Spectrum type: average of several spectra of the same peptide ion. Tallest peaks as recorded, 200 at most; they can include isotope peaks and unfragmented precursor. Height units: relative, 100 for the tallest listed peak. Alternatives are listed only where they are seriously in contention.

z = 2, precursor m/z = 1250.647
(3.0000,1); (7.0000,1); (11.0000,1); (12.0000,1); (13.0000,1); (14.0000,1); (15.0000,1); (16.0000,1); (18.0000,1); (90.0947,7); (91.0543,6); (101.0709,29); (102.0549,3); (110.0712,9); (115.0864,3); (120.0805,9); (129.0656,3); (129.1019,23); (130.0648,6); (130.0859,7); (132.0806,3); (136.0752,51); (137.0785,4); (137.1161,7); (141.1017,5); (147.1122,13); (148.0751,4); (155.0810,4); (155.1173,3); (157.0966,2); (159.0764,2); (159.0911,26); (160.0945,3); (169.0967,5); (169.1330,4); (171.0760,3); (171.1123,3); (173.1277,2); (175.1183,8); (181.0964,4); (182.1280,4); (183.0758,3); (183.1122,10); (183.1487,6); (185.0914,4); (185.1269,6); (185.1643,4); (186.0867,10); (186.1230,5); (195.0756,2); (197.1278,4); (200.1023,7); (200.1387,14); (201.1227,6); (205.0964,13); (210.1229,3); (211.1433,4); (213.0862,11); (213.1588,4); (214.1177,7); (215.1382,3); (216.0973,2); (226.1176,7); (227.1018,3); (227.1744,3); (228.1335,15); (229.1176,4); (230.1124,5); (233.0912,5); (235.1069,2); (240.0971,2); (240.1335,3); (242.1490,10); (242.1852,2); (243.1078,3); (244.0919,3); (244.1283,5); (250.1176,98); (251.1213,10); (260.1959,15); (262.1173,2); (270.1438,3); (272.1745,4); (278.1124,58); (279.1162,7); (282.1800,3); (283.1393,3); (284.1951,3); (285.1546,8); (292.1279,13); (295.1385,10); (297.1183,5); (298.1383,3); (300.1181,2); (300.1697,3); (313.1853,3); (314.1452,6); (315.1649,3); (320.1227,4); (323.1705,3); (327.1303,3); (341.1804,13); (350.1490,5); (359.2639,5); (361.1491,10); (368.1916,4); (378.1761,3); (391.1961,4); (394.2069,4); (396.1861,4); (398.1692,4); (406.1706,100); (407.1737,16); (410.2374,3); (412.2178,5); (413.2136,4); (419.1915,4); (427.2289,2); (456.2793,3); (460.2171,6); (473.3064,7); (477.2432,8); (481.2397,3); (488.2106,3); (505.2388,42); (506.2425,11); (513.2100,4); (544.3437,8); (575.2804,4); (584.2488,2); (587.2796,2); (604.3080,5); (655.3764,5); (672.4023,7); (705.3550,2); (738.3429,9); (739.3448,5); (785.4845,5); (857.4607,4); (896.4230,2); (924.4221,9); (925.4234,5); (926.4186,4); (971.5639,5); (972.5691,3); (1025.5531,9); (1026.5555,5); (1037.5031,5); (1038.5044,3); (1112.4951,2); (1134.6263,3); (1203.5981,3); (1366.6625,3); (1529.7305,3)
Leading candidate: GY(cam)QVVTSPDKAYYWIQANVLK - secure
Modifications: carbamidomethylation on Y2; Backbone bonds with an ion: 15 of 20; Protein match: TraT complement resistance protein (traT, P13979); Position in protein: 81-101; Stretches of unproven order: G1-Y2, S7-A11
Identified fragments:
ion	m/z
Imm-Q	101.0709
y1-H2O	129.1019
y1-NH3	130.0859
Imm-Y	136.0752
Imm-Y isotope	137.0785
y1	147.1122
int SP-CO	157.0966
Imm-W	159.0911
Imm-W isotope	160.0945
int VT-CO	173.1277
int VT-H2O	183.1122
int SP	185.0914
int VL-CO	185.1643
int AN	186.0867
int NV-CO	186.1230
int QA	200.1023
int KA	200.1387
int VT	201.1227
int PD	213.0862
int VL	213.1588
int NV	214.1177
int QV	228.1335
int AY	235.1069
int IQ	242.1490
y2-H2O	242.1852
int DK	244.1283
a2	250.1176
a2 isotope	251.1213
y2	260.1959
int WI-CO	272.1745
b2	278.1124
b2 isotope	279.1162
int ANV	285.1546
int SPD	300.1181
int WI	300.1697
int IQA	313.1853
int QAN	314.1452
int DKA	315.1649
int YY	327.1303
int PDK	341.1804
int YW	350.1490
y3	359.2639
a3	378.1761
int AYY	398.1692
b3	406.1706
b3 isotope	407.1737
int PDKA	412.2178
int QANV	413.2136
int IQAN	427.2289
y4-NH3	456.2793
y4	473.3064
a4	477.2432
b4-NH3	488.2106
b4	505.2388
b4 isotope	506.2425
int YYW	513.2100
y5	544.3437
int PDKAY	575.2804
int AYYW	584.2488
b5-NH3	587.2796
b5	604.3080
y6-NH3	655.3764
y6	672.4023
b6	705.3550
int PDKAYY	738.3429
int PDKAYY isotope	739.3448
y7	785.4845
y8	971.5639
y8 isotope	972.5691
y9	1134.6263
b11	1203.5981
b12	1366.6625
b13	1529.7305

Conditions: The analysed material came from Escherichia coli. Precursor fragmentation: HCD.